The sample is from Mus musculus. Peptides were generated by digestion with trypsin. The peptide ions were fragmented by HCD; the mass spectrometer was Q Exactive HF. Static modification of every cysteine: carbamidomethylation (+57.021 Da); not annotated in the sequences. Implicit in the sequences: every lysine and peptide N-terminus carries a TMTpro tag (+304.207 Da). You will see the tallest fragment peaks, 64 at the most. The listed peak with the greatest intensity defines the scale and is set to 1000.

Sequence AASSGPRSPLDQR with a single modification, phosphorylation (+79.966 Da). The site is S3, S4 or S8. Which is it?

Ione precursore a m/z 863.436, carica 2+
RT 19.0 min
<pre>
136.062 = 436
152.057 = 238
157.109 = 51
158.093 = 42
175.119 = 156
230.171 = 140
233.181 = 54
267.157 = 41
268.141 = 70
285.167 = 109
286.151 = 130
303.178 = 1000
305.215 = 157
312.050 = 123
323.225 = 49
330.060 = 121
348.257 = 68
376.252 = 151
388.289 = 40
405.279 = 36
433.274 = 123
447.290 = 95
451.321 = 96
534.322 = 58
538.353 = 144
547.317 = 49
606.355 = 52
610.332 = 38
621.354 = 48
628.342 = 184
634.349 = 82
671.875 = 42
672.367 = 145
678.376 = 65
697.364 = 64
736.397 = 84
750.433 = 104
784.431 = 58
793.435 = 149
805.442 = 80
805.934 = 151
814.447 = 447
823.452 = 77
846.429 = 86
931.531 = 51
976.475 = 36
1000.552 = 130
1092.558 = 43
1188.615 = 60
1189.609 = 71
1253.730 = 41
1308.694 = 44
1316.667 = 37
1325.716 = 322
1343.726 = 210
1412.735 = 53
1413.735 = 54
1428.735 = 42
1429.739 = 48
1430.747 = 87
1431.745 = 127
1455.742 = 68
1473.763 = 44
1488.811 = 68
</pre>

The position is S8, as in AASSGPRS[Phospho]PLDQR. b4+ at 621.354, b5+ at 678.376 and b7+ at 931.531 can be matched with the modification on S8, but not with it on S4. b3+ at 534.322, b5+ at 678.376 and b7+ at 931.531 can be explained by S8 but not by S3.

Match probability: 0.99
Assigned peaks:
175.119 y1+ +R
303.178 y2+ +Q
628.342 y5+ +PLD
376.252 b1+ +A
447.290 b2+ +A
534.322 b3+ +S
621.354 b4+ +S
678.376 b5+ +G
931.531 b7+ +PR
157.109 y1-H2O+
158.093 y1-NH3+
285.167 y2-H2O+
286.151 y2-NH3+
610.332 y5-H2O+
697.364 y6-H3PO4+
1000.552 b8-H3PO4+
1325.716 b11-H3PO4+
348.257 a1+
814.447 parent-H3PO4++
305.215 tag ion
Apparently also in the isolation window: QGGSPDEPDSK (2+), giving y1+ 451.321, y2+ 538.353, b3+ 547.317, b4+ 634.349, y4+ 750.433, b6+ 846.429